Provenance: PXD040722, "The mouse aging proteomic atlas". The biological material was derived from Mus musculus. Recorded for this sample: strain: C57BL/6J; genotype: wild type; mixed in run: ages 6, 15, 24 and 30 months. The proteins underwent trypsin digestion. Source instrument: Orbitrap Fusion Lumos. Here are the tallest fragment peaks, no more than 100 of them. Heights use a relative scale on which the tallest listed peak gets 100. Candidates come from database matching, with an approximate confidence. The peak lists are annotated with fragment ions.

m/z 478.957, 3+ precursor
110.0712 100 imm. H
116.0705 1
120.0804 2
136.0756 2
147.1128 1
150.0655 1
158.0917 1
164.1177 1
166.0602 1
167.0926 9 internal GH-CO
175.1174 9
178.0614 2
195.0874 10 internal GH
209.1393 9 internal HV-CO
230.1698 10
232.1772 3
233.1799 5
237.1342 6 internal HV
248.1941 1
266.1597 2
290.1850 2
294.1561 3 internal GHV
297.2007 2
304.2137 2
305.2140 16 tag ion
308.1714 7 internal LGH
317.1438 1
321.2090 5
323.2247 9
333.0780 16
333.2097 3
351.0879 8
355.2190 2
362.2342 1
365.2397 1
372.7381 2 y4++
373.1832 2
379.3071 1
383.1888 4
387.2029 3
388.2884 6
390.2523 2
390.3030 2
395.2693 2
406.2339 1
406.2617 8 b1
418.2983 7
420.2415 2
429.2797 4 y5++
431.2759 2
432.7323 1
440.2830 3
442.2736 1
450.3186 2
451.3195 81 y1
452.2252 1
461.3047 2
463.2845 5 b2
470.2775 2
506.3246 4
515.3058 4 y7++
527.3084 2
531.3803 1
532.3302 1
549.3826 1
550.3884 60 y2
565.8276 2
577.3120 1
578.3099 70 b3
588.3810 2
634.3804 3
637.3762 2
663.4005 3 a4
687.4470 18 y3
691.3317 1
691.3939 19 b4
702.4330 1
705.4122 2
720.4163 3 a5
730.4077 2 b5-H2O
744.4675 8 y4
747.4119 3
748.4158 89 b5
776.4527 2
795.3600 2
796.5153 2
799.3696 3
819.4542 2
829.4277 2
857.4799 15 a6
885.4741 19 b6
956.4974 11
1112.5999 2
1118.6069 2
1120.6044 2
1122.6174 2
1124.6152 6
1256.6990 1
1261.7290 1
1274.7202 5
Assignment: [TMTpro]-TGDLGHVK[TMTpro] (99%)
Molecular formula: C51[13C]14H109N13[15N]4O18
Calculated mass: 1433.8488 Da
Explained intensity: 73%
Bond coverage: 7 of 7
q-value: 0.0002
Organism: Mus musculus
Neutral mass: 1433.849 Da
Order taken from the database: none